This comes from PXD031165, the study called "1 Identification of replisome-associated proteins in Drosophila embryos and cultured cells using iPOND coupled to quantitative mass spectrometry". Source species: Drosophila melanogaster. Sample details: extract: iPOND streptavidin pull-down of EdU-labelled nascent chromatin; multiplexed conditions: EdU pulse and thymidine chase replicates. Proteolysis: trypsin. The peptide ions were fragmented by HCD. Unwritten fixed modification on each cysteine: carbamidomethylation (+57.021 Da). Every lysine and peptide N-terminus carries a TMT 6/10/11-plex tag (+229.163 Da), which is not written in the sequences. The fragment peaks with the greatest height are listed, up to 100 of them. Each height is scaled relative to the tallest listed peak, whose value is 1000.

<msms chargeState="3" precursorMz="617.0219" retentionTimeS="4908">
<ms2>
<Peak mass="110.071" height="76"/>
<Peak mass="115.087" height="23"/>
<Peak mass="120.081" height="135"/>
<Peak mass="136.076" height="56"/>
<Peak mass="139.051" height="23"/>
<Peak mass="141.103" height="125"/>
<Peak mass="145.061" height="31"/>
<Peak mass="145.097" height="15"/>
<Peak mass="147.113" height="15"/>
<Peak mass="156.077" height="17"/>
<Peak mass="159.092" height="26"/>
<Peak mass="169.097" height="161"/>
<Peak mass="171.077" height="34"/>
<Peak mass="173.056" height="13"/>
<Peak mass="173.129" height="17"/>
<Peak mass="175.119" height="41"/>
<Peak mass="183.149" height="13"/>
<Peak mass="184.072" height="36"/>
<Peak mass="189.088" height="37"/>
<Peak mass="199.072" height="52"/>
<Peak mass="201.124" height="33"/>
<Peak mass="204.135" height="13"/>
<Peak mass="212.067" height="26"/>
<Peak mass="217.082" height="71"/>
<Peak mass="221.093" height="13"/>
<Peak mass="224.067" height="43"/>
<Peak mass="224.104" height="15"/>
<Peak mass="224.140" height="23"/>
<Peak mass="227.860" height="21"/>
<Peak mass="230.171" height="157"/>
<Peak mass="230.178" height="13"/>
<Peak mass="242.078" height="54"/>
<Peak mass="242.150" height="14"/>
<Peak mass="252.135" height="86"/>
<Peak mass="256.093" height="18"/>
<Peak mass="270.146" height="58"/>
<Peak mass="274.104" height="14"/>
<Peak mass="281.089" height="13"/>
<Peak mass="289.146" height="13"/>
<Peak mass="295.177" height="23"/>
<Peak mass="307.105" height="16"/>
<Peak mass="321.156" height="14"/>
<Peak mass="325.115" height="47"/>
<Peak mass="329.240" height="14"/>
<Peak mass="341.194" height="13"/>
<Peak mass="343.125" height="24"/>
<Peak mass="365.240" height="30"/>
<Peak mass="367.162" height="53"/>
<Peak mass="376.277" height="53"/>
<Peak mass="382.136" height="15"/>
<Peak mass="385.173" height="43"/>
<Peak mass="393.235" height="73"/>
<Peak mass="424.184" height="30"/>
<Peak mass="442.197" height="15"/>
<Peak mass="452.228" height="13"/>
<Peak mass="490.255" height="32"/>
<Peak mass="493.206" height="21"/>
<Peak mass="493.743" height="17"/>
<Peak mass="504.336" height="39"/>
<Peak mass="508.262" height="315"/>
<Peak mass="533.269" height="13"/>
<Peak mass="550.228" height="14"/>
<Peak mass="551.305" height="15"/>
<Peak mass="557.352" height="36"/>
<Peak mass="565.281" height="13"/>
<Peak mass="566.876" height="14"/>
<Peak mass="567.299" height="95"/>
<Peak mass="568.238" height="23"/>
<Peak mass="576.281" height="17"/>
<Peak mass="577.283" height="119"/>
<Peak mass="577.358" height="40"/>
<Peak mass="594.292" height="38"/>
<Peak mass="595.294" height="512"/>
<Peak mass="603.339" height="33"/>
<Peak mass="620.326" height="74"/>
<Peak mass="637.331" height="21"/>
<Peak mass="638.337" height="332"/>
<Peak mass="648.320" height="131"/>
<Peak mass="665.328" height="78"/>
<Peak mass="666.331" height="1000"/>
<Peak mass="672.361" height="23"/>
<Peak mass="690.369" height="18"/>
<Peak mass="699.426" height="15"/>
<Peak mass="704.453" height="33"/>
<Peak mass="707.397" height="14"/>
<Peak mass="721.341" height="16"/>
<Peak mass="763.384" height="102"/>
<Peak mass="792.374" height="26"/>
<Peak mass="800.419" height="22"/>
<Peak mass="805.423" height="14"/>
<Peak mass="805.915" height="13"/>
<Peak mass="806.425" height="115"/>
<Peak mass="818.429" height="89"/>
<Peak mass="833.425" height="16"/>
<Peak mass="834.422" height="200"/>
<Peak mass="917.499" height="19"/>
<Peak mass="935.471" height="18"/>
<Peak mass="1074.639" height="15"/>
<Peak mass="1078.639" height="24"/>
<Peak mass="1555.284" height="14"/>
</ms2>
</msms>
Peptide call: MELSQVVESLQK (confidence 90%)
Chemical formula: C75[13C]8H143N17[15N]2O25S
Error: +0.3 ppm
Matched intensity: 9%
Backbone bonds with an ion: 8 of 11
Taxon: Drosophila melanogaster
Precursor neutral mass: 1848.044 Da
Stretches of unproven order: M1-E2, V7-E8, S9-L10
What each peak is:
- whole tag, 230.171
- y1, 376.277
- b2, 490.255
- y2, 504.336
- b3, 603.339
- b4-H2O, 672.361
- b4, 690.369
- y4, 704.453
- b5-H2O, 800.419
- b5, 818.429
- b6, 917.499